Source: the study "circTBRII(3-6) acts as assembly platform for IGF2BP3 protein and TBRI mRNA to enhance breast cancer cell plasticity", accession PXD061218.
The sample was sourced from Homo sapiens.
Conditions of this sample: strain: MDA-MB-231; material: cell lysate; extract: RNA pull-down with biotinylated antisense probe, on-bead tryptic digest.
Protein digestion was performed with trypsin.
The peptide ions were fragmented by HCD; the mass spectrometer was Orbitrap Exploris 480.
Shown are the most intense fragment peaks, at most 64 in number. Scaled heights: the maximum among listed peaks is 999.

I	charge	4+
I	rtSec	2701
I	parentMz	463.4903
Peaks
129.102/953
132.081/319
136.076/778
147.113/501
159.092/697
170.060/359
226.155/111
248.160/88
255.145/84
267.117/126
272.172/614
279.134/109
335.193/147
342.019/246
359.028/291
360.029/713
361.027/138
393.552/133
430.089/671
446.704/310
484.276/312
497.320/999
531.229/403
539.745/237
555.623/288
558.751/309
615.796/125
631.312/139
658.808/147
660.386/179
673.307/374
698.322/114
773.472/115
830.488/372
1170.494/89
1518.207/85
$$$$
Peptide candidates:
1. WTNRDPNHGLYPKPR [confident, 99%]
Molecular formula: C83H123N27O22; Precursor mass error: -0.8 ppm; Share of listed intensity explained: 49%; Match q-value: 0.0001
Explained peaks:
mz,ion
272.17,y2
497.32,y4
660.39,y5
773.47,y6
830.49,y7
484.28,y8++
393.55,y10+++
555.62,y14+++
673.31,b5
539.75,b9++
255.15,y2-NH3
531.23,b9-NH3++
226.16,int. PK
136.08,imm. Y
159.09,imm. W